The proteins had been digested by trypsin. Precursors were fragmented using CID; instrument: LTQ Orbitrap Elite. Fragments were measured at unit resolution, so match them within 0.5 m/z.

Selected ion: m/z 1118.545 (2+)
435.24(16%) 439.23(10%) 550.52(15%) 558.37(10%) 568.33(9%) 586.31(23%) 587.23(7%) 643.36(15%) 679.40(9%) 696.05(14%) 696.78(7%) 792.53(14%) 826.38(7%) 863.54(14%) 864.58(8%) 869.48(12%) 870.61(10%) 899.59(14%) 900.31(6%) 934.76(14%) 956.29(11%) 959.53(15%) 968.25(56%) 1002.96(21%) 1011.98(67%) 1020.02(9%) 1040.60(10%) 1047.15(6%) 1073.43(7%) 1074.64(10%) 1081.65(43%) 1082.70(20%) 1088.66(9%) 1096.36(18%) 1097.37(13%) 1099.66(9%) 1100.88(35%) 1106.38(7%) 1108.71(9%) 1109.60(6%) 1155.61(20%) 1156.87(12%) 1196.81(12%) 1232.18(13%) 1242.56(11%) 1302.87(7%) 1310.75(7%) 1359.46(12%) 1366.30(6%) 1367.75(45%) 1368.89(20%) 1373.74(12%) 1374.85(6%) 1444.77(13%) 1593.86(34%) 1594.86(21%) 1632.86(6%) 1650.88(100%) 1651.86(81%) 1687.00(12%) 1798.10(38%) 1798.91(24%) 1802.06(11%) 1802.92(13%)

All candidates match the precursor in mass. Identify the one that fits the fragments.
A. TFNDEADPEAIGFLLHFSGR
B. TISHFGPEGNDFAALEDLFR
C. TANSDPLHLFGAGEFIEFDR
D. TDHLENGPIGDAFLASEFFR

B, which is TISHFGPEGNDFAALEDLFR. The counts of b and y ions that match are 2 for A, 27 for B, 7 for C and 3 for D.

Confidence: 99%
Peak identities:
1650.88: y15
1651.86: y15 13C
968.25: y17^2+
1367.75: y12
1081.65: y9
1798.10: y16
1593.86: y14
1798.91: y16 13C
586.31: b5
1594.86: y14 13C
1082.70: y9 13C
1368.89: y12 13C
1155.61: b11
435.24: y3
550.52: y4
643.36: b6
863.54: y7
792.53: y6
899.59: y16^2+
934.76: y8
1444.77: b14
1196.81: y10
869.48: b8
1687.00: b16
1373.74: b13
439.23: b4
558.37: a5
1040.60: b10
679.40: y5
568.33: b5-H2O
864.58: y7 13C
826.38: y15^2+
1310.75: y11
587.23: b5 13C
1632.86: y15-H2O
1374.85: b13 13C